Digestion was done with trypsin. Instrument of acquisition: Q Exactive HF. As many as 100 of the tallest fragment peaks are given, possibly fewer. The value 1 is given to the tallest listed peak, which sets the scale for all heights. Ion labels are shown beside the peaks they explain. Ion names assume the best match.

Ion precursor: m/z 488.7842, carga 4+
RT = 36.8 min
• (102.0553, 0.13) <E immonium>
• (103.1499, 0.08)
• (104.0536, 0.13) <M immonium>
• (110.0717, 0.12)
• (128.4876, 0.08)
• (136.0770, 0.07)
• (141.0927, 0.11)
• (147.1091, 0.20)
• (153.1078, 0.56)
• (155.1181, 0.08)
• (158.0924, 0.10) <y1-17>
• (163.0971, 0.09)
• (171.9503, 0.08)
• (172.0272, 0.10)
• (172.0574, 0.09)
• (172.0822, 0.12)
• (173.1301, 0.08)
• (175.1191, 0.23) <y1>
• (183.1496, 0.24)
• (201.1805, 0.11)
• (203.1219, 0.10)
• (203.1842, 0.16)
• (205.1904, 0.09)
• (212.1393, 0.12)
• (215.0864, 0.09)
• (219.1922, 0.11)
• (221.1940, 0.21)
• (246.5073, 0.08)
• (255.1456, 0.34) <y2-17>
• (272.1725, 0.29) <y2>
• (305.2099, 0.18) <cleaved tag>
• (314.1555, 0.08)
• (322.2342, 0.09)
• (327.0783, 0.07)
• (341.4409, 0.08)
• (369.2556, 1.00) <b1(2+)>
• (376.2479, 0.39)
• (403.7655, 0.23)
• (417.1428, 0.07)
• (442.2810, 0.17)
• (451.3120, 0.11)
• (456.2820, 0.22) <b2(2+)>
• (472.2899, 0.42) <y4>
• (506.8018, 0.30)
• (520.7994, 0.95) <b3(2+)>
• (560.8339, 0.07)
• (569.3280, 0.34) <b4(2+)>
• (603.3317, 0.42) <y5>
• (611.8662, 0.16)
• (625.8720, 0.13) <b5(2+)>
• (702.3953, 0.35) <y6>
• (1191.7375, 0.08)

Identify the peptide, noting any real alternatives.
(itraq8)-K(itraq8)C(pam)EPIVMTVPR
ID confidence: highly likely, 90%